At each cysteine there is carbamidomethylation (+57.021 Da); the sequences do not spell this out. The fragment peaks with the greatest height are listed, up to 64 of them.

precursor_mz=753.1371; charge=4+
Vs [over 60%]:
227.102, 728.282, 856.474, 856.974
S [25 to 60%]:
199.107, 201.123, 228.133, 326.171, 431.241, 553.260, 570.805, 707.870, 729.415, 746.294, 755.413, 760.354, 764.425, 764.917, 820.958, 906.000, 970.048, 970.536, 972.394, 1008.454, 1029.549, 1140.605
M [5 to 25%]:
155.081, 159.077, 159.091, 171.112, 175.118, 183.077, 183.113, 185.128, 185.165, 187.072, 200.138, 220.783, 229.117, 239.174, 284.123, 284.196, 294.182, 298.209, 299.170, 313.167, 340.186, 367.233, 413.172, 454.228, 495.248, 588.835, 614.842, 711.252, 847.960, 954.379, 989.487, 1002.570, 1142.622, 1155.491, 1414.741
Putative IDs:
- QAEGDTGSPEVQVALLSANINKLQDHFK, probability 0.90
Modified residues: none; Share of listed intensity explained: 68%; Backbone bonds with an ion: 12 of 27; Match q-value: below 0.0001; From protein: Small ribosomal subunit protein uS15 (rpsO, Q9HV58); Residues: 17-44
Peaks accounted for:
int TG 159.077
int VA 171.112
b2-NH3 183.077
int LS-H2O 183.113
int AL 185.128
int EG 187.072
int PE-CO 199.107
int VQ-CO 200.138
int LS 201.123
int PE 227.102
int VQ 228.133
int EV 229.117
int VAL 284.196
y2 294.182
int QVA 299.170
int PEV 326.171
y3 431.241
int PEVQ 454.228
y12++ 707.870
b8-H2O 728.282
b8 746.294
y20+++ 755.413
y13++ 764.425
y14++ 820.958
y15-NH3++ 847.960
y15++ 856.474
y15++ isotope 856.974
y16++ 906.000
b10-H2O 954.379
y17++ 970.048
b10 972.394
y8 1029.549
y9 1142.622
y12 1414.741

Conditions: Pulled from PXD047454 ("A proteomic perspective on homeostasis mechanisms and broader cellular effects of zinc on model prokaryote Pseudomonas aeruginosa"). Origin (species): Pseudomonas aeruginosa PAO1. Sample details: material: cells; medium: M9 minimal medium; time: 16 h (mid-log phase). The protease used was trypsin. The mass spectrometer used for acquisition was Q Exactive.